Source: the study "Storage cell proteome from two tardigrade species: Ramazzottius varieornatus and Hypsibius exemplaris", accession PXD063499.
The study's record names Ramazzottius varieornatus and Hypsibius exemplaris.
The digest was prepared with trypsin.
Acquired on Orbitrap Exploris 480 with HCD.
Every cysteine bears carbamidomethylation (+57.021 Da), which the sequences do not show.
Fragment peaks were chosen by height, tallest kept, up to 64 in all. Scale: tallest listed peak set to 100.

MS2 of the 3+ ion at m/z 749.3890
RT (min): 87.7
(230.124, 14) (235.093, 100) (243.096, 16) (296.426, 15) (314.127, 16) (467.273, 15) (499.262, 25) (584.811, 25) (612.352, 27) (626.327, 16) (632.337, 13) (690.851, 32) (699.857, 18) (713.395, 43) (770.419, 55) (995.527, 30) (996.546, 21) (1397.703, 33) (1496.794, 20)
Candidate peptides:
1. RNIDLTGPQATTEVVTTTITD | good
Calculated monoisotopic mass: 2245.1438 Da; Error: +0.6 ppm; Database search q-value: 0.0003; Protein match: Cytochrome b561 domain-containing protein (RvY_00408-1, A0A1D1UIZ0); Position in protein: 347-367; Protein's organism: Ramazzottius varieornatus; Precursor neutral mass: 2245.145 Da
Ion assignments:
(230.124, 14)[?] (235.093, 100)[y2] (243.096, 16)[?] (296.426, 15)[?] (314.127, 16)[?] (467.273, 15)[?] (499.262, 25)[b4] (584.811, 25)[?] (612.352, 27)[b5] (626.327, 16)[b12-NH3^2] (632.337, 13)[?] (690.851, 32)[b13-NH3^2] (699.857, 18)[?] (713.395, 43)[b6] (770.419, 55)[b7] (995.527, 30)[b9] (996.546, 21)[?] (1397.703, 33)[b13] (1496.794, 20)[?]